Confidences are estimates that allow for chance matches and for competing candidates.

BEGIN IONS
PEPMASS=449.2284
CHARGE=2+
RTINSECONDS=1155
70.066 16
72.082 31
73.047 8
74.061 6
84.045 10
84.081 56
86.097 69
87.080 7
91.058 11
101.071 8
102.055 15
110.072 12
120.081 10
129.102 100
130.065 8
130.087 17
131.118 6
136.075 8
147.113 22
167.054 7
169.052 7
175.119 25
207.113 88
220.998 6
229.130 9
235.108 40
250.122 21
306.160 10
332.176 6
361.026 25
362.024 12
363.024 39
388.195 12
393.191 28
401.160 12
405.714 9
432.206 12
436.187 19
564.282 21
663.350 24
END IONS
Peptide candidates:
* SFVKGECK: very strong, 99%
Mass error: -0.4 ppm; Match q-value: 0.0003; Taxon: Homo sapiens; Precursor neutral mass: 896.442 Da; Order taken from the database: G5-E6
Annotated peaks: imm V 72.082 | imm E-H2O 84.045 | imm K-NH3 84.081 | imm E 102.055 | imm F 120.081 | y_1-H2O 129.102 | y_1-NH3 130.087 | y_1 147.113 | a_2 207.113 | b_2 235.108 | y_2 250.122 | y_6^2 332.176 | y_7^2 405.714 | y_4 436.187 | y_5 564.282 | y_6 663.350

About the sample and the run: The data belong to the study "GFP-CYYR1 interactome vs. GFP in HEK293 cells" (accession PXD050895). The biological material was derived from Homo sapiens. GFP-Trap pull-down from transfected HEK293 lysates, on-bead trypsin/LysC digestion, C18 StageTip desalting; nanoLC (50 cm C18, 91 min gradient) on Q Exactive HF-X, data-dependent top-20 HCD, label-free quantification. Digestion of the proteins employed trypsin. Mass spectrometer Q Exactive HF-X, fragmentation HCD.